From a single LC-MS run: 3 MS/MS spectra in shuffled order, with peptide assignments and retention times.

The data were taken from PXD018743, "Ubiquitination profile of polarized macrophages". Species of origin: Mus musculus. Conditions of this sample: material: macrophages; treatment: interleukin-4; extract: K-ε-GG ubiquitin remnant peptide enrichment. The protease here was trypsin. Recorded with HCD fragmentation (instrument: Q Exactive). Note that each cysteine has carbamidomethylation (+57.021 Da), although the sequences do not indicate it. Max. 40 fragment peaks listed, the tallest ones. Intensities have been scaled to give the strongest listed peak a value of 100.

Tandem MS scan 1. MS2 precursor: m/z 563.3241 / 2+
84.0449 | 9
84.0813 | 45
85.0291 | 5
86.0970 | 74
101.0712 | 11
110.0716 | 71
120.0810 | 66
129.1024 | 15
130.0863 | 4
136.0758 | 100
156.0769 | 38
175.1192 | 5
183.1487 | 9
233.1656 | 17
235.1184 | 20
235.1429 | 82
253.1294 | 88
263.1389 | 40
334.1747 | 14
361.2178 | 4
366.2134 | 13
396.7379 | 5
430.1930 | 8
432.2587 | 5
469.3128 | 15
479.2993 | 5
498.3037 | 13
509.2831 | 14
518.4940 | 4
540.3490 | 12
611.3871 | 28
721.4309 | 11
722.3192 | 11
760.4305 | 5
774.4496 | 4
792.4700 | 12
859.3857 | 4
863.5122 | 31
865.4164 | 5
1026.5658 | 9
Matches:
* VYAAK(gg)IIPH, probability 0.99
Fragment matches: 136.0758 is Y immonium; 253.1294 is y2; 235.1429 is a2; 86.0970 is L/I immonium; 110.0716 is H immonium; 263.1389 is b2; 156.0769 is y1; 863.5122 is y7; 235.1184 is y2-H2O; 469.3128 is internal K(gg)II; 334.1747 is b3; 498.3037 is internal AAK(gg)I; 366.2134 is y3; 792.4700 is y6; 540.3490 is internal AK(gg)II; 721.4309 is y5; 1026.5658 is y8; 432.2587 is y7++; 479.2993 is y4; 396.7379 is y6++; 760.4305 is b6; 361.2178 is y5++
Retention time: 42.5 min

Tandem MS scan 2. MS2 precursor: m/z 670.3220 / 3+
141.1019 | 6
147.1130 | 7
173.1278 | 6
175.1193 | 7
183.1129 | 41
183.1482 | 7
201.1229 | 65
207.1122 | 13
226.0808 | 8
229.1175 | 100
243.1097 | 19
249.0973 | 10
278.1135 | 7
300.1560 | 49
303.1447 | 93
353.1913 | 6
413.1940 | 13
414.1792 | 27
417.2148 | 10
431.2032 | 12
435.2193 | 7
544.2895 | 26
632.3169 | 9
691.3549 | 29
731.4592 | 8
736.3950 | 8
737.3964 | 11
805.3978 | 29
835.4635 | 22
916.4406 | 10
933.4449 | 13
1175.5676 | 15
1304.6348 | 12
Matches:
* LDAYNQEK(gg)QNFIQHF, probability 0.99
Fragment matches: 229.1175 is b2; 303.1447 is y2; 201.1229 is a2; 300.1560 is b3; 691.3549 is y5; 805.3978 is y6; 414.1792 is y3-NH3; 544.2895 is y4; 243.1097 is internal NQ; 413.1940 is y3-H2O; 431.2032 is y3; 1304.6348 is y9; 632.3169 is internal K(gg)QNF; 278.1135 is internal YN
Retention time: 60.9 min

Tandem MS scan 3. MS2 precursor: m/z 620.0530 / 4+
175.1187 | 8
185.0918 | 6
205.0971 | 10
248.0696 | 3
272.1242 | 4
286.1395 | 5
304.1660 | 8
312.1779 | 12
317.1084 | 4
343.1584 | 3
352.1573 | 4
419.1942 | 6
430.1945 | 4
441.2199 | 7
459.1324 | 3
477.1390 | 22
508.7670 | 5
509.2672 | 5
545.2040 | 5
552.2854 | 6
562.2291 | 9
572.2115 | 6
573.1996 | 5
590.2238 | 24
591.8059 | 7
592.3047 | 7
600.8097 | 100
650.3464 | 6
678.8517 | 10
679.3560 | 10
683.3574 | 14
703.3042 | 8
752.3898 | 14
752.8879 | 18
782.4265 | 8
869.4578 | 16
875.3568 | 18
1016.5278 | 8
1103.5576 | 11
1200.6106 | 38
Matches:
* CSNDLLGDVFGVPSFSVK(gg)EHR, probability 0.99
Fragment matches: 600.8097 is y9++; 1200.6106 is y9; 590.2238 is b5; 477.1390 is b4; 752.8879 is y12++ isotope; 875.3568 is b8; 869.4578 is y6; 683.3574 is y4; 752.3898 is y12++; 312.1779 is y2; 1103.5576 is y8; 679.3560 is y11++ isotope; 678.8517 is y11++; 205.0971 is internal FG; 562.2291 is a5; 175.1187 is y1; 304.1660 is internal VFG; 1016.5278 is y7; 782.4265 is y5; 703.3042 is b6; 441.2199 is y3; 592.3047 is y15+++; 591.8059 is y9-H2O++; 552.2854 is y8++; 185.0918 is internal PS; 650.3464 is y10++; 419.1942 is internal GDVF; 572.2115 is b5-H2O; 286.1395 is internal LGD; 573.1996 is b5-NH3; 509.2672 is y7++ isotope; 508.7670 is y7++; 317.1084 is internal SND; 430.1945 is internal SNDL; 272.1242 is internal GDV; 248.0696 is b2; 343.1584 is internal NDL; 459.1324 is b4-H2O
Retention time: 72.2 min